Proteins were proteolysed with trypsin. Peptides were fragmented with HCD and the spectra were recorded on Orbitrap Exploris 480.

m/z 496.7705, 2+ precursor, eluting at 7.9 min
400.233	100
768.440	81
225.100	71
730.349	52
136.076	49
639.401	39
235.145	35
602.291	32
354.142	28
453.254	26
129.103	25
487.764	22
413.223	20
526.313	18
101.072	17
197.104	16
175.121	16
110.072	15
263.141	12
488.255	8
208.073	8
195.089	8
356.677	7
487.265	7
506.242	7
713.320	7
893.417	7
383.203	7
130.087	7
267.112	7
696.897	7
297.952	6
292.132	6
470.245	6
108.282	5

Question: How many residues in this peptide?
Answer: It has 8 residues.

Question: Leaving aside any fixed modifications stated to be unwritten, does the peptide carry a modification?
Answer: Nope.

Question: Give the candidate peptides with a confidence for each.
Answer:
1) SHELLHTR (secure)

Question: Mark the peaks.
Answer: 110.072 imm. H, 175.121 y1, 197.104 a2, 225.100 b2, 267.112 internal HE, 354.142 b3, 413.223 y3, 453.254 y7++, 487.764 precursor-H2O++, 488.255 precursor-NH3++, 526.313 y4, 639.401 y5, 768.440 y6

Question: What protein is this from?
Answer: 2Fe-2S iron-sulfur cluster binding domain-containing protein (GFC01_01580, A0A6N7IMZ5, Desulfofundulus thermobenzoicus), residues 558 to 565.

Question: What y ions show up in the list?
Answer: y1, y3, y4, y5, y6 and y7.